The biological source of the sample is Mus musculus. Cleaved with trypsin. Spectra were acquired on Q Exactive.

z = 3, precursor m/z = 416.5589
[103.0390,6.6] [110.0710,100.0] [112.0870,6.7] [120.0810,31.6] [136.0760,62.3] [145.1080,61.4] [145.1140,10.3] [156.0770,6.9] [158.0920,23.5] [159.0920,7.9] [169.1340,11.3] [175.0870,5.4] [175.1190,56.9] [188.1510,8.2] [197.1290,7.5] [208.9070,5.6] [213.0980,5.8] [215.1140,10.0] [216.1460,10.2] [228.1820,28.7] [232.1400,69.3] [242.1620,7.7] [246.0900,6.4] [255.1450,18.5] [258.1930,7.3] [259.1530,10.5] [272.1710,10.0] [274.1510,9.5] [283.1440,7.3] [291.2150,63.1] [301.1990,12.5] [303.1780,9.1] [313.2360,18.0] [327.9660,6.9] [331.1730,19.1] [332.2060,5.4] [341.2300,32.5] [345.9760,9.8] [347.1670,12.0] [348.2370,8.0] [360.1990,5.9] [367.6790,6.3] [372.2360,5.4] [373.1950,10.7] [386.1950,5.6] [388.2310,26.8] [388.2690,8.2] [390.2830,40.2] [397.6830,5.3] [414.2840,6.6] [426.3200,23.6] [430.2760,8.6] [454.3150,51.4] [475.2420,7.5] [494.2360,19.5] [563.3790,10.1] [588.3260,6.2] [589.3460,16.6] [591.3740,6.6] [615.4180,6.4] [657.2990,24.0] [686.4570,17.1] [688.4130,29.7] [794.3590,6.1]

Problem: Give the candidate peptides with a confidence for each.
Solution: (itraq4)-PVLHYFDGR [0.99]

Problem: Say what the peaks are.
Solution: 175.1190 = y1 +R; 232.1400 = y2 +G; 347.1670 = y3 +D; 494.2360 = y4 +F; 657.2990 = y5 +Y; 794.3590 = y6 +H; 397.6830 = y6++; 242.1620 = b1 +(itraq4)-P; 341.2300 = b2 +V; 454.3150 = b3 +L; 591.3740 = b4 +H; 158.0920 = y1-NH3; 215.1140 = y2-NH3; 313.2360 = a2; 426.3200 = a3; 563.3790 = a4; 110.0710 = H immonium; 112.0870 = R-NH3 immonium; 120.0810 = F immonium; 136.0760 = Y immonium; 145.1080 = tag ion

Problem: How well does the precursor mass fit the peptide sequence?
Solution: Since the calculated m/z is 416.5600, the error works out to -2.5 ppm.